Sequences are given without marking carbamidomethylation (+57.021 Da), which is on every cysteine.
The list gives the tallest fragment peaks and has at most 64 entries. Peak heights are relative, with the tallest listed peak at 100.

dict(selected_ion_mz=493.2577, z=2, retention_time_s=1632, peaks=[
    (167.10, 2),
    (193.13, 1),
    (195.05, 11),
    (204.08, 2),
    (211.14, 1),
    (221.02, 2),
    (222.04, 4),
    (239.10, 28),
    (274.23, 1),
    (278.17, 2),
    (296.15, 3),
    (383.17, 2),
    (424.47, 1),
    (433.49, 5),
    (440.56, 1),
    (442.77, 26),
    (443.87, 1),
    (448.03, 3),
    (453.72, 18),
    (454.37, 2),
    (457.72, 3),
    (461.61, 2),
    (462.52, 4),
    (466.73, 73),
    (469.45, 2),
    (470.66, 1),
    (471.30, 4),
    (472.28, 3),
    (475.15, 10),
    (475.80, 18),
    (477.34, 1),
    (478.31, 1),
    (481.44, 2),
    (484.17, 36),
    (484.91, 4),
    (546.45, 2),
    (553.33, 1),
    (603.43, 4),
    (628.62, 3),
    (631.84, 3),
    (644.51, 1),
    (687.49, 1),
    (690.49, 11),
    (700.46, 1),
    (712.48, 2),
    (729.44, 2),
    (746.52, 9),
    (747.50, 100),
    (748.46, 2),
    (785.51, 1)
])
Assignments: 433.49 (y3 +FTR(+10.01)); 603.43 (y5 +GL); 690.49 (y6 +S); 747.50 (y7 +G); 442.77 (y8++ +H); 239.10 (b2 +TH); 296.15 (b3 +G); 167.10 (y1-H2O); 729.44 (y7-H2O); 484.17 (precursor-H2O++); 748.46 (y7 iso1)
Best candidate: THGSGLFTR(+10.01)
Probability: 0.99
Mods: a heavy SILAC label on R9
Elemental formula: C36[13C]6H66N10[15N]4O13
Precursor mass error: -0.8 ppm
Matched intensity: 51%
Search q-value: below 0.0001
Measured neutral mass: 984.501 Da
Residues the ladder does not order: G5-L6, F7-R9

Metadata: In terms of species, the sample is from Staphylococcus aureus subsp. aureus str. Newman. Digestion: trypsin. Fragmentation | CID. The fragment scans are low resolution (about ±0.5 m/z).